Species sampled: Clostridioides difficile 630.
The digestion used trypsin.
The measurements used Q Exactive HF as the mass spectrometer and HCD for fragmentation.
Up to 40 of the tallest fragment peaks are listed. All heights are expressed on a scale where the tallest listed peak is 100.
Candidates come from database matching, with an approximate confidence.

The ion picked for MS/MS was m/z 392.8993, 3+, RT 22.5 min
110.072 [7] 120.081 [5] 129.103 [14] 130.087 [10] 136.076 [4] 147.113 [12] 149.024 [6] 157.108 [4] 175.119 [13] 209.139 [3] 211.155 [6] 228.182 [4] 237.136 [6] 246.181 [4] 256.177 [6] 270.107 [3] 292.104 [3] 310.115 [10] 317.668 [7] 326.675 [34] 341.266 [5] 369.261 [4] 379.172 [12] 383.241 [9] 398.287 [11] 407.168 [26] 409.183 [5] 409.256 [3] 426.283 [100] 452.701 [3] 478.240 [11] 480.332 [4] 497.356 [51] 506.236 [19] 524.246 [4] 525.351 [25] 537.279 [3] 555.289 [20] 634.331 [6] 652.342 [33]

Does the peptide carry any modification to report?
Negative.

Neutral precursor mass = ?
In daltons, 1175.676, from (m/z − 1.00728) × 3.

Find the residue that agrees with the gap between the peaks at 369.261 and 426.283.
Gap: 57.022 | Match: glycine (G) | Residue mass: 57.021

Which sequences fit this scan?
RVIGVPGDHVK, firm

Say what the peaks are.
110.072 is imm H, 120.081 is b2-NH3(2+), 129.103 is y1-H2O, 130.087 is y1-NH3, 147.113 is y1, 209.139 is int HV-CO, 228.182 is a2, 237.136 is int HV, 246.181 is y2, 256.177 is b2, 270.107 is int PGD, 310.115 is int GDH, 317.668 is y6-H2O(2+), 326.675 is y6(2+), 341.266 is a3, 369.261 is b3, 383.241 is y3, 398.287 is a4, 407.168 is int PGDH, 409.183 is int GDHV, 409.256 is b4-NH3, 426.283 is b4, 497.356 is a5, 506.236 is int PGDHV, 525.351 is b5, 537.279 is y5-H2O, 555.289 is y5, 634.331 is y6-H2O, 652.342 is y6

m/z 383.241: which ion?
The peak at m/z 383.241 is the ion y3, which here means the last 3 residues (HVK), charge 1+.